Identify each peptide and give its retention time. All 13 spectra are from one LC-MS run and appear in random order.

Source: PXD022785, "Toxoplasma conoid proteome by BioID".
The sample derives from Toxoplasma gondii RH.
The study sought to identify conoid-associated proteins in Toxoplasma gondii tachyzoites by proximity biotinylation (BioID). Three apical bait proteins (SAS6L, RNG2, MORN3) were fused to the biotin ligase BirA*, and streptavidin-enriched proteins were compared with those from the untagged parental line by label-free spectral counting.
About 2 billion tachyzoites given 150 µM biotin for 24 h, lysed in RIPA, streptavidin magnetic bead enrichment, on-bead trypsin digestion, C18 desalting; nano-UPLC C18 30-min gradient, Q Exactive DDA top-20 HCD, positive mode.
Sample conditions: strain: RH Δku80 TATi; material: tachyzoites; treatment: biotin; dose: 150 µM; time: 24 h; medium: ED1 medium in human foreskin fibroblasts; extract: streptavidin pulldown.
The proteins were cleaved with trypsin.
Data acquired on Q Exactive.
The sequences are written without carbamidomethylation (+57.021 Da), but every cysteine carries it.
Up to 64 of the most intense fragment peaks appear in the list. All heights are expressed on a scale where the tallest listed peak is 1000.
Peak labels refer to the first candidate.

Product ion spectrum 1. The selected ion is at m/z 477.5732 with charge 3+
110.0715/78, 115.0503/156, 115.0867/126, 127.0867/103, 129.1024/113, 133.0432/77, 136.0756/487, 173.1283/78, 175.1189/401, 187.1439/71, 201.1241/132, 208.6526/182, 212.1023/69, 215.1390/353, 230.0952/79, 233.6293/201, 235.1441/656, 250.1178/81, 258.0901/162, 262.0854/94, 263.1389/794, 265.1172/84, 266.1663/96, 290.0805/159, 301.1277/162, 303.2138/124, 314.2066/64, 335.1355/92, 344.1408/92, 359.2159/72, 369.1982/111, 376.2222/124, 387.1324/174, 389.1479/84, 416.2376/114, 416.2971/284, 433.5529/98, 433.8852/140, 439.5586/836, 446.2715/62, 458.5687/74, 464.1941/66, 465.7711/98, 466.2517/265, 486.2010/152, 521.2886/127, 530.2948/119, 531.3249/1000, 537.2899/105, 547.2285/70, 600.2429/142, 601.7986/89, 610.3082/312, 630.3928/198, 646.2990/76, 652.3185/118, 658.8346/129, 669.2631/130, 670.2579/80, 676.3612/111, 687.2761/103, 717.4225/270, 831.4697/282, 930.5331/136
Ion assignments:
y1 +R: 175.1189
y2 +K: 303.2138
y3 +L: 416.2971
y3^2: 208.6526
y4 +D: 531.3249
y4^2: 266.1663
y5 +V: 630.3928
y6 +S: 717.4225
y6^2: 359.2159
y7 +N: 831.4697
y7^2: 416.2376
y8 +V: 930.5331
y8^2: 465.7711
y9^2 +E: 530.2948
y10^2 +C: 610.3082
y11^2 +P: 658.8346
y11^3: 439.5586
y12^3 +G: 458.5687
b2 +GG: 115.0503
b3 +P: 212.1023
b6 +CEV: 600.2429
y9-H2O^2: 521.2886
y10-NH3^2: 601.7986
int PCE: 387.1324
int CEV: 389.1479
int PCEV: 486.2010
int PCEVNS: 687.2761
imm(C(cam)): 133.0432
Likeliest peptide: GGPCEVNSVDLKR
Confidence: 0.99
Likely interfering peptide: YHYTVIDAPGHR [z=3] - b2 301.1277, y3 369.1982, b3 464.1941, y4 466.2517, y5 537.2899, y6 652.3185
RT: 23.9 min

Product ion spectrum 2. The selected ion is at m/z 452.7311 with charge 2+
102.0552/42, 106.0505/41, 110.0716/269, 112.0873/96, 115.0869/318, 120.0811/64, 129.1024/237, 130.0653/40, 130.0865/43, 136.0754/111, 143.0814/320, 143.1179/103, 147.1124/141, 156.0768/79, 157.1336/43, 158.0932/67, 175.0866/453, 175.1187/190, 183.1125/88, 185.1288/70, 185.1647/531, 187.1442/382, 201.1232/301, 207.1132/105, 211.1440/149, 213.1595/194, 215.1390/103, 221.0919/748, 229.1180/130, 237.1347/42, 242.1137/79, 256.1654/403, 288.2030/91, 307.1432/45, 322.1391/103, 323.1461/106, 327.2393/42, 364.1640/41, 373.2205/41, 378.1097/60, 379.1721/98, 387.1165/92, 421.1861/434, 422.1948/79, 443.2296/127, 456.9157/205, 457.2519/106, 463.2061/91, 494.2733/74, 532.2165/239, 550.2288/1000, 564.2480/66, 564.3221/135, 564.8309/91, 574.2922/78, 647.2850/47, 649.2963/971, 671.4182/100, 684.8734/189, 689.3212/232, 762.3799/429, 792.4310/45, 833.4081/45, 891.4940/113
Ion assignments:
y1 +K: 147.1124
y2 +C: 307.1432
y3 +G: 364.1640
y4 +G: 421.1861
y5 +E: 550.2288
y6 +V: 649.2963
y7 +L: 762.3799
b2 +AA: 143.0814
b3 +L: 256.1654
y1-H2O: 129.1024
y1-NH3: 130.0865
y5-H2O: 532.2165
a2: 115.0869
imm(E): 102.0552
Likeliest peptide: AALVEGGCK
Confidence: 0.99
RT: 21.1 min

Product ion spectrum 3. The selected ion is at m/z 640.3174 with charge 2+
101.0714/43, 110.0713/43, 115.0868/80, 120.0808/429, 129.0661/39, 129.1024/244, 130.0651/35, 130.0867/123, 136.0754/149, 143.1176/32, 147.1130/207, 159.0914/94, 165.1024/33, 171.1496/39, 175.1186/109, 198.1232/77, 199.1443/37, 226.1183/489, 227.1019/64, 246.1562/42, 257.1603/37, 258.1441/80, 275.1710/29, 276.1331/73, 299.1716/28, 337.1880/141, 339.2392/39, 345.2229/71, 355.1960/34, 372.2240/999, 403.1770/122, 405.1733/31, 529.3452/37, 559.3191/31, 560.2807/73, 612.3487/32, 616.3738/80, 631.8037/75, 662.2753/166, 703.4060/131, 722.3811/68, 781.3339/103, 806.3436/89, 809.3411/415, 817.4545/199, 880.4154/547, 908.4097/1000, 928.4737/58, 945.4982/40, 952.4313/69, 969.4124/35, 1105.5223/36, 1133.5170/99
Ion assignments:
y1 +K: 147.1130
y2 +Q: 275.1710
y3 +P: 372.2240
b3 +RMD: 403.1770
b5 +MQ: 662.2753
b6 +F: 809.3411
b6^2: 405.1733
b7 +V: 908.4097
b9 +PQ: 1133.5170
y1-H2O: 129.1024
y1-NH3: 130.0867
y2-H2O: 257.1603
y2-NH3: 258.1441
y3-NH3: 355.1960
y9-H2O: 1105.5223
a7: 880.4154
p-NH3^2: 631.8037
int PQ-CO: 198.1232
int PQ: 226.1183
int QF: 276.1331
imm(Q): 101.0714
imm(F): 120.0808
Likeliest peptide: RMDMQFVPQK
Confidence: 0.99
RT: 27.3 min

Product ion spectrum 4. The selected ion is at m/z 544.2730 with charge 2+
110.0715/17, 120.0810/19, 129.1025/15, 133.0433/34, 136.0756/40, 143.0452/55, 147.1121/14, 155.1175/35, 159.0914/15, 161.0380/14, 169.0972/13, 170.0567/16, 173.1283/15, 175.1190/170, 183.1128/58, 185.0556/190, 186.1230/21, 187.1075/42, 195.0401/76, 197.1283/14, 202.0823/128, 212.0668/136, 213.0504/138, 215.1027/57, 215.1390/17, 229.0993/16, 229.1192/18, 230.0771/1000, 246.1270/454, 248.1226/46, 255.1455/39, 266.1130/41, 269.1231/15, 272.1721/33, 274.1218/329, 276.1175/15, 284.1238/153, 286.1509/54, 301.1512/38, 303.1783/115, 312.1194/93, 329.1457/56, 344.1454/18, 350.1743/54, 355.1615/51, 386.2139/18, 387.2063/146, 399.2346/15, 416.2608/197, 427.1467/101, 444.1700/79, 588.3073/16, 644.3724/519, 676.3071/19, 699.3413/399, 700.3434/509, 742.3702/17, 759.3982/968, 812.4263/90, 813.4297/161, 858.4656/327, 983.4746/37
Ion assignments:
y1 +R: 175.1190
y2 +Q: 303.1783
y3 +I: 416.2608
y5 +VE: 644.3724
y6 +D: 759.3982
y7 +V: 858.4656
b2 +DN: 230.0771
b3 +V: 329.1457
b4 +D: 444.1700
y2-NH3: 286.1509
y3-NH3: 399.2346
y6-NH3: 742.3702
b2-H2O: 212.0668
b2-NH3: 213.0504
b3-NH3: 312.1194
b4-NH3: 427.1467
a2: 202.0823
a3: 301.1512
int VD-CO: 187.1075
int VD: 215.1027
int VE: 229.1192
int DVE: 344.1454
Likeliest peptide: DNVDVEIQR
Confidence: 0.99
RT: 26.9 min

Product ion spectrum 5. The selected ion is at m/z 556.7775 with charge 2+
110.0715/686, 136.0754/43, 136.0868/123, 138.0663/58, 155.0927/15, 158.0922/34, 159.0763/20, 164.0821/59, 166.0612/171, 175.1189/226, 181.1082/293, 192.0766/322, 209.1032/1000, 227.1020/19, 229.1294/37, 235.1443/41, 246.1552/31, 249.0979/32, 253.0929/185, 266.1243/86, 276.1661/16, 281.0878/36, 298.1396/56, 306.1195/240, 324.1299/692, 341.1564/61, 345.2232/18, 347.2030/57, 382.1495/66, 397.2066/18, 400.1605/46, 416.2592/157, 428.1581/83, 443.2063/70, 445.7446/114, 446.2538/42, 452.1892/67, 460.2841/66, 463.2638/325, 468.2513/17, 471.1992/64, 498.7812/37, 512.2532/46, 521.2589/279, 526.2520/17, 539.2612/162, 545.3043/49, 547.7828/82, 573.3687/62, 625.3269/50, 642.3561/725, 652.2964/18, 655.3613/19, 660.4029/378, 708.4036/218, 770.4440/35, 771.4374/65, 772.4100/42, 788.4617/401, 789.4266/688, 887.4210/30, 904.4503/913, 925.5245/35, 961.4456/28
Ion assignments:
y1 +R: 175.1189
y2 +A: 246.1552
y3 +V: 345.2232
y4 +A: 416.2592
y5 +E: 545.3043
y6 +P: 642.3561
y7 +F: 789.4266
y8 +D: 904.4503
y9^2 +H: 521.2589
b2 +AH: 209.1032
b3 +D: 324.1299
b4 +F: 471.1992
y1-NH3: 158.0922
y2-NH3: 229.1294
y6-NH3: 625.3269
y8-NH3: 887.4210
y9-H2O^2: 512.2532
b3-H2O: 306.1195
a2: 181.1082
a4: 443.2063
int PE: 227.1020
int HD: 253.0929
int PEA: 298.1396
int PEAV: 397.2066
int HDF: 400.1605
imm(H): 110.0715
Likeliest peptide: AHDFPEAVAR
Confidence: 0.99
Likely interfering peptide: DAHQSLLATR [z=2] - y2 276.1661, y3 347.2030, b4 452.1892, y4 460.2841, y5 573.3687, y6 660.4029, y7 788.4617, y8 925.5245
RT: 23.9 min

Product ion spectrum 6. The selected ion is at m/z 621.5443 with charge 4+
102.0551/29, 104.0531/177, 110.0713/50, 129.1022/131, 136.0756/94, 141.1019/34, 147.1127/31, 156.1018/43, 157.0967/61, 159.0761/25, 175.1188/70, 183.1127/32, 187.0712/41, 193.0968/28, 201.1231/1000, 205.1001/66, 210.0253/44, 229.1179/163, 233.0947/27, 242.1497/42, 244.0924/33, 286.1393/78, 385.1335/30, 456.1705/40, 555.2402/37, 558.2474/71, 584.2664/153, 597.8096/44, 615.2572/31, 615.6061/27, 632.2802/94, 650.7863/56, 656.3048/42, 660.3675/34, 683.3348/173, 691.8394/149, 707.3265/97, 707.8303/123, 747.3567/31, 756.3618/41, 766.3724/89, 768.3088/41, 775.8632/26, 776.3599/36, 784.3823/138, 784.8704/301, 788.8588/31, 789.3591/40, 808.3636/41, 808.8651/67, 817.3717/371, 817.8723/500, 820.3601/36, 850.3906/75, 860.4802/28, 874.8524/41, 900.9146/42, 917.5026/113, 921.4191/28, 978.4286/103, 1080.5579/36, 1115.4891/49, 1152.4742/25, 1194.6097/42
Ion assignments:
y1 +K: 147.1127
y5: 660.3675
y7 +SL: 860.4802
y8 +G: 917.5026
y9 +Y: 1080.5579
y10 +N: 1194.6097
y10^2: 597.8096
y12^2 +GM: 691.8394
y13^2 +E: 756.3618
y14^2 +G: 784.8704
y15^2 +M: 850.3906
y16^2 +T: 900.9146
b6: 584.2664
b7 +V: 683.3348
b8 +T: 784.3823
y1-H2O: 129.1022
y13-H2O^2: 747.3567
y14-H2O^2: 775.8632
y14-NH3^2: 776.3599
b8-H2O: 766.3724
int GEG: 244.0924
int DAV: 286.1393
int PGDD: 385.1335
int PGDDA: 456.1705
int PGDDAV: 555.2402
imm(E): 102.0551
imm(M): 104.0531
imm(Y): 136.0756
Likeliest peptide: KPGDDAVTMGEGMNYGSLEQQKK
Confidence: 0.99
RT: 27.9 min

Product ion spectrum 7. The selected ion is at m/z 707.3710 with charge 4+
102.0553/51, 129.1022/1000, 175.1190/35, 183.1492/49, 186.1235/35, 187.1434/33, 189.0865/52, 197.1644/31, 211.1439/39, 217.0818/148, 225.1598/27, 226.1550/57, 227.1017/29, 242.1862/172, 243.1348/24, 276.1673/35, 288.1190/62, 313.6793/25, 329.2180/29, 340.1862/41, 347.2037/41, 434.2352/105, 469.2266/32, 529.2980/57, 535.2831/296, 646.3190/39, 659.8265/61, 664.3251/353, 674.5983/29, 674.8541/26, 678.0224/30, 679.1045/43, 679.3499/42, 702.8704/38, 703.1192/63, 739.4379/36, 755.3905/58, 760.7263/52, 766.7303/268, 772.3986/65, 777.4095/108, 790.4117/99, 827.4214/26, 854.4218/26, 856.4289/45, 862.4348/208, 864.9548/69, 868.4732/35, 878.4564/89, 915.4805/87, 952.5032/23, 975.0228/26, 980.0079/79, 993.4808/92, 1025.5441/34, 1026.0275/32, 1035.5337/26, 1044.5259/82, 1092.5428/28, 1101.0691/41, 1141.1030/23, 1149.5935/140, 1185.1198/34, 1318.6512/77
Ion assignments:
y1 +R: 175.1190
y2 +T: 276.1673
y3 +A: 347.2037
y4 +S: 434.2352
y5 +T: 535.2831
y6 +E: 664.3251
y7 +L: 777.4095
y8 +T: 878.4564
y9 +D: 993.4808
y10 +V: 1092.5428
y12 +PE: 1318.6512
y12^2: 659.8265
y14^2 +PK: 772.3986
y16^2 +GK: 864.9548
y17^2 +T: 915.4805
y18^2 +E: 980.0079
y19^2 +E: 1044.5259
y20^2 +L: 1101.0691
y21^2 +P: 1149.5935
y21^3: 766.7303
y22^2 +A: 1185.1198
y22^3: 790.4117
y24^3 +SE: 862.4348
y25^4 +K: 679.1045
b2 +LK: 242.1862
b3 +S: 329.2180
b5 +EA: 529.2980
b6^2 +P: 313.6793
b7 +L: 739.4379
b8 +E: 868.4732
b18^2: 975.0228
b19^2 +T: 1025.5441
b23^3: 827.4214
y6-H2O: 646.3190
b2-NH3: 225.1598
p-H2O^4: 702.8704
p-NH3^4: 703.1192
int PL-CO: 183.1492
int GK: 186.1235
int TS: 189.0865
int PL: 211.1439
int SE: 217.0818
int KP: 226.1550
int PE: 227.1017
int LE: 243.1348
int SEA: 288.1190
int PLE: 340.1862
int PLEE: 469.2266
imm(E): 102.0553
y25^4 13C: 679.3499
Likeliest peptide: LKSEAPLEETGKPKPEVDTLETSATR
Confidence: 0.99
RT: 25.7 min

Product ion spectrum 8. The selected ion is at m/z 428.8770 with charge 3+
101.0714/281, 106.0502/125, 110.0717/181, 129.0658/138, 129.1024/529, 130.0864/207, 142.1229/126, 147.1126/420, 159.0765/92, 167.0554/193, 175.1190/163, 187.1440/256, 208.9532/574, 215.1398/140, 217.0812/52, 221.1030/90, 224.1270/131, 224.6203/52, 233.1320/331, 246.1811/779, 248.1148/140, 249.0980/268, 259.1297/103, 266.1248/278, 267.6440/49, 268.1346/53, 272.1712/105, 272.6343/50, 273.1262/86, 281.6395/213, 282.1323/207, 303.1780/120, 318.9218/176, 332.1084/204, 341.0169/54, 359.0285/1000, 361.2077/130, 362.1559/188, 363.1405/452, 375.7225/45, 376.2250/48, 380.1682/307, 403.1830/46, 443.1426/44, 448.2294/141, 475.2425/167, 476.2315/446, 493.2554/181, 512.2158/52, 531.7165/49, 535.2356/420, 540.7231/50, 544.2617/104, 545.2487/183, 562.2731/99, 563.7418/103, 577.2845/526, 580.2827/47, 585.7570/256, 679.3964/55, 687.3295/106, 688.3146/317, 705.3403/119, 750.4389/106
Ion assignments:
y1 +K: 147.1126
y2 +V: 246.1811
y3 +D: 361.2077
y4 +D: 476.2315
y5 +T: 577.2845
y6 +Q: 705.3403
b2 +QH: 266.1248
b3 +N: 380.1682
b4 +L: 493.2554
b5 +S: 580.2827
y1-H2O: 129.1024
y1-NH3: 130.0864
y6-H2O: 687.3295
y6-NH3: 688.3146
b2-H2O: 248.1148
b2-NH3: 249.0980
b3-H2O: 362.1559
b3-NH3: 363.1405
b4-H2O: 475.2425
b5-H2O: 562.2731
b5-H2O^2: 281.6395
b5-NH3^2: 282.1323
a1: 101.0714
int TD: 217.0812
int TDD: 332.1084
imm(H): 110.0717
Likeliest peptide: QHNLSQTDDVK
Confidence: 0.99
RT: 19.2 min

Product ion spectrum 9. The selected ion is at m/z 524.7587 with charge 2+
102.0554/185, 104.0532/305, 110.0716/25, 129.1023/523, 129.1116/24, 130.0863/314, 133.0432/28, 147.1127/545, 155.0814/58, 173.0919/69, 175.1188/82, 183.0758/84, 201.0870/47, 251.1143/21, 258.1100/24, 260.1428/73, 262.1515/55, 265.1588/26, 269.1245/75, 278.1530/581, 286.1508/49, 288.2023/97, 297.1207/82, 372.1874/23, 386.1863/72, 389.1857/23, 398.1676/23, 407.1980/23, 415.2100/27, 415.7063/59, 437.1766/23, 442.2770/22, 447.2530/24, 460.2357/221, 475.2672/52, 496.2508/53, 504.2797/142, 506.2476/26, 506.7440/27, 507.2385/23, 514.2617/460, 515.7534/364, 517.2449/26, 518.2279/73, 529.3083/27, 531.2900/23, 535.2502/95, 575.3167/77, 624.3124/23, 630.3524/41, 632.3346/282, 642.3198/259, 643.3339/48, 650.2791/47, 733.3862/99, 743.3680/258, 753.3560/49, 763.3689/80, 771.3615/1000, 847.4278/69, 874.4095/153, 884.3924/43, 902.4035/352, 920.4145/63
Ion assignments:
y1 +K: 147.1127
y2 +M: 278.1530
y3 +E: 407.1980
y4 +Q: 535.2502
y5 +D: 650.2791
y6 +L: 763.3689
y7^2 +R: 460.2357
b2 +ER: 286.1508
b4 +LD: 514.2617
b5 +Q: 642.3198
b6 +E: 771.3615
b6^2: 386.1863
b7 +M: 902.4035
y1-H2O: 129.1023
y1-NH3: 130.0863
y2-H2O: 260.1428
y3-H2O: 389.1857
y4-H2O: 517.2449
y4-NH3: 518.2279
b2-NH3: 269.1245
b4-H2O: 496.2508
b5-H2O: 624.3124
b6-H2O: 753.3560
b7-H2O: 884.3924
a1: 102.0554
a6: 743.3680
a7: 874.4095
p-H2O^2: 515.7534
int QE: 258.1100
imm(M): 104.0532
Likeliest peptide: ERLDQEMK
Confidence: 0.99
RT: 21.1 min

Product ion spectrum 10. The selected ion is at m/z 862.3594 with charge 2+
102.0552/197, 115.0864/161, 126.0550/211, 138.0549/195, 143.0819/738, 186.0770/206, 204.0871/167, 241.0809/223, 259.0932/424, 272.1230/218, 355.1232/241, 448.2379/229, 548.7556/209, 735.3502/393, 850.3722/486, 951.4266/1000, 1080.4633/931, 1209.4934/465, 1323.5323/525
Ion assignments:
y4: 448.2379
y7 +ATD: 735.3502
y8 +D: 850.3722
y9 +T: 951.4266
y10 +E: 1080.4633
y11 +E: 1209.4934
y12 +N: 1323.5323
b2 +AA: 143.0819
b3 +E: 272.1230
a2: 115.0864
int EE-H2O: 241.0809
int EE: 259.0932
imm(E): 102.0552
Likeliest peptide: AAEENEETDATDTAEK
Confidence: 0.99
RT: 21.6 min

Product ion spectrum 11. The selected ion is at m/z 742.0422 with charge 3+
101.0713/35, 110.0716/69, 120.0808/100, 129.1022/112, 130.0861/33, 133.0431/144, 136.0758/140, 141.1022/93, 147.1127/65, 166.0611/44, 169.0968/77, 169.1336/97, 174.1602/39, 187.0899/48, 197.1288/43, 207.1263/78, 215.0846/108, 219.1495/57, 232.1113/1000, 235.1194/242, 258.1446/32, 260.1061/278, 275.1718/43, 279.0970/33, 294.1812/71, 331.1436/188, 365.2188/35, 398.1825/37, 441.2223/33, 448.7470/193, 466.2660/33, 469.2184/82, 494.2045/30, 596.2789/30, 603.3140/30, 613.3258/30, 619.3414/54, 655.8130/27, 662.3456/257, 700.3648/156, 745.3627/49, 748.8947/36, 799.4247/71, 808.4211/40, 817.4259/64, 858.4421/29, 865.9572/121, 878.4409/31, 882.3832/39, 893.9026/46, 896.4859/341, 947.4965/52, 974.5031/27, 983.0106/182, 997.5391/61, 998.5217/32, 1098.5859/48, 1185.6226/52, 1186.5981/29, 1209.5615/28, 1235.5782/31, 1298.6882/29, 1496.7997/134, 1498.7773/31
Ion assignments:
y1 +K: 147.1127
y2 +F: 294.1812
y3 +A: 365.2188
y4 +T: 466.2660
y5 +F: 613.3258
y6 +S: 700.3648
y7 +V: 799.4247
y8 +P: 896.4859
y8^2: 448.7470
y9 +T: 997.5391
y10 +T: 1098.5859
y11 +S: 1185.6226
y12 +L: 1298.6882
y14 +PT: 1496.7997
y14^2: 748.8947
y15^2 +H: 817.4259
y16^2 +P: 865.9572
y17^2 +Y: 947.4965
y18^2 +A: 983.0106
b2 +CV: 260.1061
b3 +A: 331.1436
b4 +Y: 494.2045
y1-H2O: 129.1022
y1-NH3: 130.0861
y15-H2O^2: 808.4211
y18-NH3^2: 974.5031
b11-H2O: 1209.5615
b12-H2O^2: 655.8130
a1: 133.0431
a2: 232.1113
int PV-CO: 169.1336
int PV: 197.1288
int PH: 235.1194
int YPH: 398.1825
int AYPH: 469.2184
int PVSFTA: 603.3140
imm(H): 110.0716
imm(F): 120.0808
imm(Y): 136.0758
Likeliest peptide: CVAYPHPTLSTTPVSFTAFK
Confidence: 0.99
RT: 34.5 min

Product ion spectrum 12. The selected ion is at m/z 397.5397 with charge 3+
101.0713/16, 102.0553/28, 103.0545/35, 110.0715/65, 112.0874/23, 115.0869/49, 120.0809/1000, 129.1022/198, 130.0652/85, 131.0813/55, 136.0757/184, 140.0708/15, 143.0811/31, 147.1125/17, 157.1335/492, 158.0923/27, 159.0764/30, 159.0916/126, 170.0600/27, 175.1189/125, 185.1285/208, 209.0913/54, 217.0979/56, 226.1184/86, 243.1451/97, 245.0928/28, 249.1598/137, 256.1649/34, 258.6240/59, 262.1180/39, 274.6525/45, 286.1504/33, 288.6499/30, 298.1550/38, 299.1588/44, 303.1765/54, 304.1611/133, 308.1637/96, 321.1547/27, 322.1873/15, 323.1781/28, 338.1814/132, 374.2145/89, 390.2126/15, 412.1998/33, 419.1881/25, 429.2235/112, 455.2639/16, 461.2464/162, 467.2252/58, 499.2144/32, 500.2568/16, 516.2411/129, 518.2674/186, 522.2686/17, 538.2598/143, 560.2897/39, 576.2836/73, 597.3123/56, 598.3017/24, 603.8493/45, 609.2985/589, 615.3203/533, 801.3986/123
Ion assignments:
y1 +R: 175.1189
y2 +Q: 303.1765
y3 +A: 374.2145
y4 +S: 461.2464
y5 +G: 518.2674
y6 +P: 615.3203
y6^2: 308.1637
y7 +W: 801.3986
y9^2 +NK: 522.2686
b2 +FN: 262.1180
b3 +K: 390.2126
b4^2 +W: 288.6499
y1-NH3: 158.0923
y2-NH3: 286.1504
y5-H2O: 500.2568
y6-H2O: 597.3123
y6-H2O^2: 299.1588
b2-NH3: 245.0928
int SA-CO: 131.0813
int SA: 159.0764
int NK: 243.1451
int NKW: 429.2235
imm(Q): 101.0713
imm(R-NH3): 112.0874
imm(F): 120.0809
imm(W): 159.0916
Likeliest peptide: FNKWPGSAQR
Confidence: 0.99
RT: 22.8 min

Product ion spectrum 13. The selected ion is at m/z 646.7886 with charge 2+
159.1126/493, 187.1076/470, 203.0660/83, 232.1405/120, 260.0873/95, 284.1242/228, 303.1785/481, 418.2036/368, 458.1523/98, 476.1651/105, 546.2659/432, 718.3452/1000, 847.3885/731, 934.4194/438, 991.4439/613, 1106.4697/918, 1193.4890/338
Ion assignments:
y2 +GR: 232.1405
y3 +A: 303.1785
y4 +D: 418.2036
y5 +Q: 546.2659
y7 +AT: 718.3452
y8 +E: 847.3885
y9 +S: 934.4194
y10 +G: 991.4439
y11 +D: 1106.4697
b2 +VS: 187.1076
b3-H2O: 284.1242
a2: 159.1126
int SD: 203.0660
int SDG: 260.0873
Likeliest peptide: VSDGSEATQDAGR
Confidence: 0.99
RT: 19.7 min